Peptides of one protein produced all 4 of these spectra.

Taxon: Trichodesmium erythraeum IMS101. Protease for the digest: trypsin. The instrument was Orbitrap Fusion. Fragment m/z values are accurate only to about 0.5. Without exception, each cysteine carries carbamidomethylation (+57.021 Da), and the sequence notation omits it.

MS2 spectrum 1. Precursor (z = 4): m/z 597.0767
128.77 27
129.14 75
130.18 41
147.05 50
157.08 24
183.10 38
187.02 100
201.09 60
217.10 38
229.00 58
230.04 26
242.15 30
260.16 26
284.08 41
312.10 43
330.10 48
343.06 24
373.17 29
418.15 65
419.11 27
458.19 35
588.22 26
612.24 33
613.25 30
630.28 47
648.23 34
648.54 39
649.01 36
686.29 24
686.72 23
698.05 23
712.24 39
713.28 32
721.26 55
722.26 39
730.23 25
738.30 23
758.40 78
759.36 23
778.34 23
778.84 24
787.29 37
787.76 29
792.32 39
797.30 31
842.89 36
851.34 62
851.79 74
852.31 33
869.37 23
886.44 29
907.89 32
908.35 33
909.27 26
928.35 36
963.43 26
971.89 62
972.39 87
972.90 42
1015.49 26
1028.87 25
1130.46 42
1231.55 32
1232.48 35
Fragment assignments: y1 (147.05), y2 (260.16), y3 (373.17), y5 (630.28), y6 (758.40), y7 (886.44), y8 (1015.49), y9 (1130.46), y10 (1231.55), y12²⁺ (730.23), y13²⁺ (787.29), y14²⁺ (851.79), y15²⁺ (908.35), y17²⁺ (972.39), y17³⁺ (648.54), y18²⁺ (1028.87), b2 (229.00), b3 (330.10), y2-H2O (242.15), y13-H2O²⁺ (778.34), b3-H2O (312.10), a2 (201.09), b13²⁺ or y18³⁺ (686.29), b16-H2O²⁺ or y7-NH3 (869.37), y17-NH3²⁺ or y17-H2O²⁺ (963.43), y6 13C (759.36)
Peptide matches:
1) IDTIGAIKDNLTDEQKQELLK (99%)

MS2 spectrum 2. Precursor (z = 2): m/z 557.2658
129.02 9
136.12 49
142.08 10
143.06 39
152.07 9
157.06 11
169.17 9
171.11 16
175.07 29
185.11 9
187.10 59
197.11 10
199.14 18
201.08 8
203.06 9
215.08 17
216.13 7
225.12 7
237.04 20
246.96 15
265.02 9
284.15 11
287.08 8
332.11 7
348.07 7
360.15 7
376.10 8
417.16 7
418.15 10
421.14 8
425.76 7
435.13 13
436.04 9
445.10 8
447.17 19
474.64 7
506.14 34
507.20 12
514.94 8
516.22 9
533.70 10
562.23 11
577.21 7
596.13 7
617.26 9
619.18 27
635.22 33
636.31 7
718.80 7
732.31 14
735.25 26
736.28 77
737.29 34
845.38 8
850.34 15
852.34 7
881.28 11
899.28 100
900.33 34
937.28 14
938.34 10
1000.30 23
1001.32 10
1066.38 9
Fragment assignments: y1 (175.07), y3 (435.13), y4 (506.14), y5 (635.22), y6 (736.28), y7 (899.28), y8 (1000.30), b2 (215.08), y1-H2O (157.06), y2-NH3 (287.08), y3-H2O (417.16), y3-NH3 (418.15), y5-H2O (617.26), y7-H2O (881.28), b2-H2O (197.11), b3-H2O (360.15), a2 (187.10), imm Y (136.12), y4 13C (507.20), y5 13C (636.31), y6 13C (737.29), y7 13C (900.33), y8 13C (1001.32)
Peptide matches:
1) LTYTEAMER (99%)

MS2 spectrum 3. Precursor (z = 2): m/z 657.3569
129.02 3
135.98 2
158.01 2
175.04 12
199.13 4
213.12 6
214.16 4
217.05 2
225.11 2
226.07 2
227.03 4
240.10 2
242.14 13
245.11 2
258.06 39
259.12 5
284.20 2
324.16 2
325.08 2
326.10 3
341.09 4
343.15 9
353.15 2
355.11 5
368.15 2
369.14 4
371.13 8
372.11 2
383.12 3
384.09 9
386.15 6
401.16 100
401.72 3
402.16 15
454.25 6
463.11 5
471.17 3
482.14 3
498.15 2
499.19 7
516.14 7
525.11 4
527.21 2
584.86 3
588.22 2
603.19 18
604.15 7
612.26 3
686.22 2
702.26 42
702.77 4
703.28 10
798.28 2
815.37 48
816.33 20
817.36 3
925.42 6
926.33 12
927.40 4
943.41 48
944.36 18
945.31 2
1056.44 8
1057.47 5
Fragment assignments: y1 (175.04), y3 (401.16), y4 (516.14), y5 (603.19), y6 (702.26), y7 (815.37), y8 (943.41), y9 (1056.44), b3 (258.06), b4 (371.13), b6 (612.26), y1-NH3 (158.01), y3-H2O (383.12), y3-NH3 (384.09), y4-H2O (498.15), y8-H2O (925.42), y8-NH3 (926.33), b3-H2O (240.10), b4-H2O (353.15), b5-NH3 (482.14), a4 (343.15), a5 (471.17), b4 13C (372.11), y5 13C (604.15), y7 13C (816.33), y8-NH3 13C (927.40), y8 13C (944.36), y9 13C (1057.47)
Peptide matches:
1) SGLIQIVSDPER (99%)

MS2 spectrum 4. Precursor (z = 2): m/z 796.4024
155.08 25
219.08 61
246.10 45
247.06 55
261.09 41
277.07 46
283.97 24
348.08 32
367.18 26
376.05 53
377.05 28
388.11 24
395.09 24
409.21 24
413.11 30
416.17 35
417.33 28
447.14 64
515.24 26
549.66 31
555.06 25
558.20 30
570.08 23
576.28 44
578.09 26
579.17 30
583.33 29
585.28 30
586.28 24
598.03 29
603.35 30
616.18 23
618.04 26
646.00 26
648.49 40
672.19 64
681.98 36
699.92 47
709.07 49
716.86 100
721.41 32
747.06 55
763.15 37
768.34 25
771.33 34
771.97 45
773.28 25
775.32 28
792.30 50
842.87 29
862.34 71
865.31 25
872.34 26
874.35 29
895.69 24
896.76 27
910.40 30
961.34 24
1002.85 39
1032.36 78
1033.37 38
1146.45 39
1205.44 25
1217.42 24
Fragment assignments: y2 (261.09), y5 (576.28), y7 (775.32), y7²⁺ (388.11), y8 (862.34), y10 (1032.36), y14²⁺ (747.06), b2 (247.06), y5-H2O (558.20), a2 (219.08), a3 (348.08), y3 or b3 (376.05), y4 or b4 (447.14), y10 13C (1033.37)
Peptide matches:
1) VFEAIGLSAQEADNK (99%)

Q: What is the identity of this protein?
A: Aspartate--tRNA(Asp/Asn) ligase (aspS, Q112K0).

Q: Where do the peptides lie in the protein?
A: SGLIQIVSDPER (42-53), LTYTEAMER (278-286), IDTIGAIKDNLTDEQKQELLK (371-391), VFEAIGLSAQEADNK (505-519).

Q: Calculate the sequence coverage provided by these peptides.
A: Covered residues: 57/595 (10%).